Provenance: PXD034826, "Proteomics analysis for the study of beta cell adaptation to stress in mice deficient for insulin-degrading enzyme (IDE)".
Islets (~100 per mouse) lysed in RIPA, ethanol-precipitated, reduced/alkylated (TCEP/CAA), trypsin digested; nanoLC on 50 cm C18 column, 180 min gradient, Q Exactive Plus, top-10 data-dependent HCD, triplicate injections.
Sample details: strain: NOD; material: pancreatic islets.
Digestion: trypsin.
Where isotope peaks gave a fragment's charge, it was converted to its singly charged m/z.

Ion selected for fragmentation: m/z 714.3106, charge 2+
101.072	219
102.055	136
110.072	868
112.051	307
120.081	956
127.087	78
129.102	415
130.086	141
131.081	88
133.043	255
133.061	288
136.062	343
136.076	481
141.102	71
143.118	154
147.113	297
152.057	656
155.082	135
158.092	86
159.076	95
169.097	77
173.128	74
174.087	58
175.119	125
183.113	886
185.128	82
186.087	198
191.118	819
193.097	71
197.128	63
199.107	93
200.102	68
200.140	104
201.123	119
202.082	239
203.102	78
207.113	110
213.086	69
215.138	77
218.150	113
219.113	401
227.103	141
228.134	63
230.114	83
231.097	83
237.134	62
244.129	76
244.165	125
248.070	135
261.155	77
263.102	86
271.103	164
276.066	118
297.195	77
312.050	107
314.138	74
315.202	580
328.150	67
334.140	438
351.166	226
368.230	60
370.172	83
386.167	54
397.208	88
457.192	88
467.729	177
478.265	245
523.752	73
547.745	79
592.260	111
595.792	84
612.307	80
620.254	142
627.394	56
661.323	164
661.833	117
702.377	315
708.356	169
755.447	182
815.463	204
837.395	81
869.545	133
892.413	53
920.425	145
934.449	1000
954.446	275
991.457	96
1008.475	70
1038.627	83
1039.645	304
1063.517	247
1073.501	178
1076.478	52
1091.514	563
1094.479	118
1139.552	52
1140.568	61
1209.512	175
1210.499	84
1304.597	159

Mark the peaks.
102.055	immonium E
120.081	immonium F
129.102	y1-18
130.086	y1-17
133.043	immonium C(cam)
136.076	immonium Y
147.113	y1
191.118	a2
200.140	y2-18
201.123	y2-17
218.150	y2
219.113	b2
315.202	y3
328.150	int. PET
334.140	b3
457.192	int. PETE
467.729	y8(2+)
478.265	y4
547.745	y9(2+)
620.254	int. PETEY
708.356	y6
837.395	y7
934.449	y8
1076.478	y9-18
1094.479	y9
1209.512	y10

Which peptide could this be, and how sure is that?
1) AFDC[Carbamidomethyl]PETEYPAK [99%]

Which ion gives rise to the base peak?
You are looking at y8 at m/z 934.449, which corresponds to the last 8 residues (PETEYPAK), charge 1+.